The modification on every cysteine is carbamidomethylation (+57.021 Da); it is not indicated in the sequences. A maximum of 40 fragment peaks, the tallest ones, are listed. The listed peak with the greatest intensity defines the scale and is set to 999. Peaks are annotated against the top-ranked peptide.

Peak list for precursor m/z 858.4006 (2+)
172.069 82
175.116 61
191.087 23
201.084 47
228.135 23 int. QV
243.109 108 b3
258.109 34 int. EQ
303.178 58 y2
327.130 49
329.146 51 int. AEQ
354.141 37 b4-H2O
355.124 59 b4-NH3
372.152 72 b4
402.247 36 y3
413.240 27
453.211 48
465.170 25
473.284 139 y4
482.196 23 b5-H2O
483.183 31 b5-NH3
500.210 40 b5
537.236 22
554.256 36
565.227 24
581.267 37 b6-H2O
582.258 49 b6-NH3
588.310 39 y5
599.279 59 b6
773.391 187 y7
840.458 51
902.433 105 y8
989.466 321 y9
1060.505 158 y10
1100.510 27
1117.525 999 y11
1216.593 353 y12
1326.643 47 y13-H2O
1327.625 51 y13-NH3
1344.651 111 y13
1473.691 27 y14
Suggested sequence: GNAEQVGASEGQDAVQR
Confidence: 0.99
Molecular formula: C67H110N24O29
Matched intensity: 86%
Bonds covered: 12 of 16
From protein: Rv2525c-like glycoside hydrolase-like domain-containing protein (SRIMR7_18870, A0ABY3Z380)
Protein positions: 132-148
Protein's organism: Streptomyces rimosus

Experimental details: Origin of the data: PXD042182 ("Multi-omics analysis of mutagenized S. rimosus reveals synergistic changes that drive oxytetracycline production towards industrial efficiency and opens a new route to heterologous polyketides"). Source species: Streptomyces rimosus subsp. rimosus. The sample: material: cells. The protein sample was treated with trypsin for digestion. Measurements were performed with Q Exactive HF as the instrument. Charge deconvolution was applied to those fragments whose charge was readable.